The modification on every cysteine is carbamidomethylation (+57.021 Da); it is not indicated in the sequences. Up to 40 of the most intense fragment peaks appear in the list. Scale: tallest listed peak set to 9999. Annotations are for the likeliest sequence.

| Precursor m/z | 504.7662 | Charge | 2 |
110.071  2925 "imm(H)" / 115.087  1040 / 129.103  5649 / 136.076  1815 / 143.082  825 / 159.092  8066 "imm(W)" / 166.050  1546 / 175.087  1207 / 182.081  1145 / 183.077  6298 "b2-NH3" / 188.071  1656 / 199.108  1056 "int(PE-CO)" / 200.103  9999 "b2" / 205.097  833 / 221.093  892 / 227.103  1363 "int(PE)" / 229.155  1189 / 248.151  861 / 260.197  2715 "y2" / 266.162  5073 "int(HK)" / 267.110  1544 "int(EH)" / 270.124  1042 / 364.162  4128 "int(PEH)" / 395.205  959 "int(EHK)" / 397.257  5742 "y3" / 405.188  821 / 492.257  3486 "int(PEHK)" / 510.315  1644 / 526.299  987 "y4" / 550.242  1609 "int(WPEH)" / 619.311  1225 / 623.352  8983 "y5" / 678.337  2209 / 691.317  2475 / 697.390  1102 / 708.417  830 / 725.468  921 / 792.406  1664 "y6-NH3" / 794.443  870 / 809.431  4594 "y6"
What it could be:
1. AQWPEHKL	99%
Formula: C47H69N13O12
Error: -1.0 ppm
Intensity explained: 69%
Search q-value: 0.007
Taxon: Caenorhabditis elegans
Neutral mass: 1007.518 Da
Stretches of unproven order: A1-Q2, K7-L8

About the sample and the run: Species: Caenorhabditis elegans. Conditions of this sample: strain: syp-4::ha(ie29); gfp::cosa-1(meIs8); genotype: HA-tagged SYP-4, GFP-tagged COSA-1; material: meiotic nuclei from germline; time: young adult (48 hours after L1); medium: peptone-enriched nematode growth medium with E. coli OP50; treatment: bait: anti-HA antibody (SYP-4::HA); extract: anti-HA immunoprecipitation, in-gel digestion. The digest was prepared with chymotrypsin.